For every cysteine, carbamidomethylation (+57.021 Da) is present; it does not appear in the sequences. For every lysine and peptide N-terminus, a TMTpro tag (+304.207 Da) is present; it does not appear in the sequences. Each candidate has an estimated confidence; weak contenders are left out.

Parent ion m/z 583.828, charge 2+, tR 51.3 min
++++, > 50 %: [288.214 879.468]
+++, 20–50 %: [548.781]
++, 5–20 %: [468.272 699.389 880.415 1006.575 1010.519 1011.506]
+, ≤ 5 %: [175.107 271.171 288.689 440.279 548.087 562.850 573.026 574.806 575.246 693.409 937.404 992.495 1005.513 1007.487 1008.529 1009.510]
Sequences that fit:
* YPQADLR: fairly confident, 90%
Mods: only the fixed ones | Chemical formula: C46[13C]7H84N12[15N]2O15 | Matched intensity: 73% | Bond coverage: 3 of 6 | Protein: Siderophore biosynthesis non-ribosomal peptide synthetase modules (KY5_3423, A0A291Q9R1) | Location: 333-339 | Taxon: Streptomyces formicae | Observed mass: 1165.641 Da | Residues the ladder does not order: P2-Q3, A4-D5, L6-R7
Peak identities: 879.468 = b5 | 288.214 = y2 | 468.272 = b1 | 699.389 = y6 | 574.806 = precursor-H2O++ | 440.279 = a1 | 271.171 = y2-NH3 | 693.409 = b3

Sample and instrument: Material from Streptomyces formicae was analysed. Conditions of this sample: material: whole-cell biomass; medium: SFM agar; time: 5 days growth. Cleavage enzyme: trypsin. Instrument: Orbitrap Eclipse (fragmentation by CID).